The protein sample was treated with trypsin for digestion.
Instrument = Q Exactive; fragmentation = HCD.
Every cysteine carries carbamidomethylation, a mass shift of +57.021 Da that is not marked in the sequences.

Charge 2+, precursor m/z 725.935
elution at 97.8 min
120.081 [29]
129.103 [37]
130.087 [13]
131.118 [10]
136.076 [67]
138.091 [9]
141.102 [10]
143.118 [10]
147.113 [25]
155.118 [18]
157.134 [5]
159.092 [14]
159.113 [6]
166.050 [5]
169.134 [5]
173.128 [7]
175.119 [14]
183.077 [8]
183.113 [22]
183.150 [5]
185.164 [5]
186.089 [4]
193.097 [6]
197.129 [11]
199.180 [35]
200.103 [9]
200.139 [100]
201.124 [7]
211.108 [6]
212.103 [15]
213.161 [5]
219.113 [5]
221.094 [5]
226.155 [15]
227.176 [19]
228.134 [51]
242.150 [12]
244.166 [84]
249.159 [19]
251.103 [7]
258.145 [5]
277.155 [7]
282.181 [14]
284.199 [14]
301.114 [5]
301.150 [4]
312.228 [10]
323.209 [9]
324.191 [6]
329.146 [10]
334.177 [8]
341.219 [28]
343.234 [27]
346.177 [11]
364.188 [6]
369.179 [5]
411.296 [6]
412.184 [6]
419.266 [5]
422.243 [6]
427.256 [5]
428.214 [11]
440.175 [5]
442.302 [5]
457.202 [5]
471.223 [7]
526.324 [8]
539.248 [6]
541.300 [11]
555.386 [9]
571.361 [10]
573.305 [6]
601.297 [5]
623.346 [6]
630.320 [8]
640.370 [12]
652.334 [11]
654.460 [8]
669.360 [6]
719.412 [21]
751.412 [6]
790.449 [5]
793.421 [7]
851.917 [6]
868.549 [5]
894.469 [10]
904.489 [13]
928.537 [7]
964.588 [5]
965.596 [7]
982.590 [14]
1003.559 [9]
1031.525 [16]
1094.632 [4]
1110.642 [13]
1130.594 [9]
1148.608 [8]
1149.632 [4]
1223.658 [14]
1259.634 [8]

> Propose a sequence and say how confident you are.
- NLLQNDVVLVVPK (confidence 0.99)

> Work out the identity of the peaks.
129.10,y1-H2O
130.09,y1-NH3
147.11,y1
200.14,a2
211.11,b2-NH3
226.16,y2-H2O
228.13,b2
244.17,y2
312.23,internal-VVL
323.21,b3-H2O
324.19,b3-NH3
329.15,internal-NDV
341.22,b3
343.23,y3
411.30,internal-VVLV
427.26,internal-DVVL
428.21,internal-NDVV
442.30,y4
457.20,internal-QNDV
471.22,internal-LQND
555.39,y5
654.46,y6
868.55,y8
964.59,y9-H2O
982.59,y9
1110.64,y10
Likely interfering peptide: ILGYVNAPSLFQK (2+), giving b2 227.18, b3 284.20, y3 422.24, y6 719.41, y7 790.45, y8 904.49, y9 1003.56